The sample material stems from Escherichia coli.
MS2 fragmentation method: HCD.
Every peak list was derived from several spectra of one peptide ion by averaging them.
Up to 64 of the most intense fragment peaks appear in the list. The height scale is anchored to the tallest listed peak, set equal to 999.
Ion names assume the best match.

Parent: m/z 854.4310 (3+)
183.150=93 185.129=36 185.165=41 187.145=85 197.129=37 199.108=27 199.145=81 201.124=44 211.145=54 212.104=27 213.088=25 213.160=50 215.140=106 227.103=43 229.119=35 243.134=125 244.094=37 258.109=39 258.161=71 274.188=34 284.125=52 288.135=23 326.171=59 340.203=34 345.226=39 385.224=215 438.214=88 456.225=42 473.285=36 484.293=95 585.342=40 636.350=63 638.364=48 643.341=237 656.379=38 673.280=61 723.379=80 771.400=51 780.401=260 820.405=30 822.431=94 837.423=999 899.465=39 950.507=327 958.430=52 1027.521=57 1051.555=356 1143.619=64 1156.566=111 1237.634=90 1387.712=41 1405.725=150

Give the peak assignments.
y2: 274.188
y3: 345.226
y4: 473.285
y5: 636.350
y6: 723.379
y7: 780.401
y8: 837.423
y9: 950.507
y10: 1051.555
y11: 1237.634
y13: 1405.725
b2: 199.145
b3: 385.224
b4: 484.293
b5: 585.342
b6: 656.379
b7: 771.400
b8: 899.465
b9: 1027.521
b10: 1156.566
y13-H2O: 1387.712
b6-H2O: 638.364
internal TI-CO: 187.145
internal TI-H2O: 197.129
internal EP-CO: 199.108
internal VT: 201.124
internal TI: 215.140
internal EP: 227.103
internal DQ: 244.094
internal QE: 258.109
internal WT: 288.135
internal PAWT: 456.225

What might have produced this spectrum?
1. VVWVTADQQEPAWTIGGSYQAVR (99%)

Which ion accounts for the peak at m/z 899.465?
Peak m/z 899.465 -> b8: the first 8 residues (VVWVTADQ), charge 1+.